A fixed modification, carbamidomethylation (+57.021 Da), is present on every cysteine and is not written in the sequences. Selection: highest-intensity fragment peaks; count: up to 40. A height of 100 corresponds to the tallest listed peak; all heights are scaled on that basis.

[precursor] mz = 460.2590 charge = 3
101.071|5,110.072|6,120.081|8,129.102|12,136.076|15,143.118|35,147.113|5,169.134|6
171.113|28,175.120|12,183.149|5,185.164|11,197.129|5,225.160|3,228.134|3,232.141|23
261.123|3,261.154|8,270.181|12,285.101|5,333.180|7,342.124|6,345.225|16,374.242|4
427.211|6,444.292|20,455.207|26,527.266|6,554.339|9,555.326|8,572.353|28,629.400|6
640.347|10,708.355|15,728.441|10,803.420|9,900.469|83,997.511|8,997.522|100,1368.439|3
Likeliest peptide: M(ox)HGLPVGVQVIGR (confidence 0.99)
PTMs: oxidation on M1
Calculated mass: 1377.7551 Da
Precursor mass error: +0.1 ppm
Backbone bonds with an ion: 10 of 12
Organism: Sordaria macrospora
Residues the ladder does not order: M1-H2, P5-V6
Peak identities:
- 101.071: imm(Q)
- 110.072: imm(H)
- 175.120: y1
- 232.141: y2
- 270.181: internal VIG
- 285.101: b2
- 342.124: b3
- 345.225: y3
- 427.211: a4
- 444.292: y4
- 455.207: b4
- 555.326: y5-NH3
- 572.353: y5
- 708.355: b7
- 728.441: y7

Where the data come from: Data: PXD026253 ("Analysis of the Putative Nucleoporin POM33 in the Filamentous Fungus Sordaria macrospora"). The sample under study is from Sordaria macrospora. Conditions of this sample: material: mycelium; medium: biomalt maize medium (BMM), liquid; time: 3 days growth; extract: anti-TagRFP-T pulldown, in-gel tryptic digest. Protein digestion was performed with trypsin. Spectrometer: Q Exactive HF. Fragment m/z values are singly charged equivalents where a charge could be assigned, and as recorded otherwise.